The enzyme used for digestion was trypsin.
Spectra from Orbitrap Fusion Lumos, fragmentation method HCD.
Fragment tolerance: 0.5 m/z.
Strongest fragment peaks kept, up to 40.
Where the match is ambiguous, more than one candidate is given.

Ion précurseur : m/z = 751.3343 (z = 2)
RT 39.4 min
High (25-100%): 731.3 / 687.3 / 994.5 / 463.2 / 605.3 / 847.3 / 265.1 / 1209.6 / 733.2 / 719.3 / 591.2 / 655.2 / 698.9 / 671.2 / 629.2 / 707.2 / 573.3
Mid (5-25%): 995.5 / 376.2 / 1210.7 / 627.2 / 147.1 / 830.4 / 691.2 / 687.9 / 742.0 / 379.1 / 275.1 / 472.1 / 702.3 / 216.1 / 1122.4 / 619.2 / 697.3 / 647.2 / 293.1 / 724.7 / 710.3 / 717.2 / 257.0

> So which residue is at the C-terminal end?
Lysine, symbol K.

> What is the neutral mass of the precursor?
The neutral mass is 1500.654 Da, from (m/z − 1.00728) × 2.

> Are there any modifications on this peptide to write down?
Yes, oxidation on M5.

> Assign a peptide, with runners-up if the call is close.
EYSQM[Oxidation]QQQSTQK (firm)

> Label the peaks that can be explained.
147.1 = y1, 257.0 = y2-H2O, 265.1 = a2, 275.1 = b2-H2O or y2, 293.1 = b2, 376.2 = y3, 463.2 = y4, 573.3 = y5-H2O, 591.2 = y5, 605.3 = y10++, 627.2 = a5, 655.2 = b5, 687.3 = y11++, 702.3 = y6-NH3, 719.3 = y6, 830.4 = y7-NH3, 847.3 = y7, 994.5 = y8, 995.5 = y8 isotope, 1122.4 = y9, 1209.6 = y10, 1210.7 = y10 isotope

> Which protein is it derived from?
PHD finger protein 10 (Phf10, Q9D8M7), residues 178 to 189.